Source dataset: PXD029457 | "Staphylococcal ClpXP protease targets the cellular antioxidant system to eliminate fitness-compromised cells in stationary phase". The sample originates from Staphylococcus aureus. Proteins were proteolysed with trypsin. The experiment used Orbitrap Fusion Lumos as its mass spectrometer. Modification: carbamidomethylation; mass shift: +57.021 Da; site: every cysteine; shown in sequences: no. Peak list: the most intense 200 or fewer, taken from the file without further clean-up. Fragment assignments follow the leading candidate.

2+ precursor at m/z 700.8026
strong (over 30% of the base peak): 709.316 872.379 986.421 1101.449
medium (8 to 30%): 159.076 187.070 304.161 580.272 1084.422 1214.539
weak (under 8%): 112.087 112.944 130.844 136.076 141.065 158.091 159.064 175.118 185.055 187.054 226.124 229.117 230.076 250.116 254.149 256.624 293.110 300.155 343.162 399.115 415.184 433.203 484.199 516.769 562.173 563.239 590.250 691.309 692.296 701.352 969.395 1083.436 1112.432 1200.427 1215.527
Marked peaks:
175.118	y1
304.161	y2
433.203	y3
580.272	y4
709.316	y5
872.379	y6
986.421	y7
1101.449	y8
1214.539	y9
187.070	b2
300.155	b3
415.184	b4
692.296	b6
158.091	y1-NH3
563.239	y4-NH3
691.309	y5-H2O
969.395	y7-NH3
1083.436	y8-H2O
1084.422	y8-NH3
159.076	a2
229.117	LD internal
230.076	DN internal
343.162	LDN internal
112.087	immonium R-NH3
136.076	immonium Y
Top candidate: DALDNYEFEER (0.99)
Modifications: none
Precursor error: +1.0 ppm
Matched intensity: 91%
Bonds covered: 9 of 10
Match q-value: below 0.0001
From protein: Putative aldehyde dehydrogenase (SAV2122, Q99SD6)
Protein positions: 116-126
Organism: Staphylococcus aureus